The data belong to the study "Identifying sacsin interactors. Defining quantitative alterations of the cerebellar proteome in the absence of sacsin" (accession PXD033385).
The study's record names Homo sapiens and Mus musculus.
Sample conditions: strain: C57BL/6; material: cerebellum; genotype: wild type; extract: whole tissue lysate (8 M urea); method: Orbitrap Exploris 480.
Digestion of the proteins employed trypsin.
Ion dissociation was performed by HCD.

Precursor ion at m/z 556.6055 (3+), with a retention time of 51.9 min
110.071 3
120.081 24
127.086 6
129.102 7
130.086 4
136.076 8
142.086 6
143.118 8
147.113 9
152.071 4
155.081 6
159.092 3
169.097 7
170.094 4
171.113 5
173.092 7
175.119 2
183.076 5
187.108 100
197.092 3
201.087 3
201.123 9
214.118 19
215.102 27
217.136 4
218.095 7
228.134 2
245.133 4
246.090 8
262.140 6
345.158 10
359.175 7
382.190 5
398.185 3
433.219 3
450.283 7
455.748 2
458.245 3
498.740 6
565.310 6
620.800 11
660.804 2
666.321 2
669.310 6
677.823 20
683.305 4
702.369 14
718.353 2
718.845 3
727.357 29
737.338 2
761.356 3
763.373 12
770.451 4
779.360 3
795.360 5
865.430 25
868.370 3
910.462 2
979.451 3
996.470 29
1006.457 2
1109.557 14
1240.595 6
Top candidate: DVVNMLMYHDRFK - very high
Elemental formula: C74H114N20O20S2
Matched intensity: 76%
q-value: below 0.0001
Protein match: Glycogen phosphorylase, brain form (Pygb, Q8CI94)
Residues: 761-773
Species: Mus musculus
Observed mass: 1666.795 Da
Order not shown by the fragments: D1-V2, R11-F12
Fragment ions: 110.071 [imm. H]; 120.081 [imm. F]; 129.102 [y1-H2O]; 130.086 [y1-NH3]; 136.076 [imm. Y]; 147.113 [y1]; 187.108 [a2]; 197.092 [b2-H2O]; 214.118 [int(VN)]; 215.102 [b2]; 217.136 [int(ML-CO)]; 218.095 [int(NM-CO)]; 245.133 [int(ML)]; 246.090 [int(NM)]; 345.158 [int(VNM)]; 359.175 [int(NML)]; 433.219 [y6²⁺]; 450.283 [y3]; 458.245 [int(VNML)]; 498.740 [y7²⁺]; 565.310 [y4]; 620.800 [y9²⁺]; 669.310 [y10-NH3²⁺]; 677.823 [y10²⁺]; 702.369 [y5]; 718.353 [y11-H2O²⁺]; 718.845 [y11-NH3²⁺]; 727.357 [y11²⁺]; 761.356 [b12²⁺]; 865.430 [y6]; 979.451 [y7-NH3]; 996.470 [y7]; 1109.557 [y8]; 1240.595 [y9]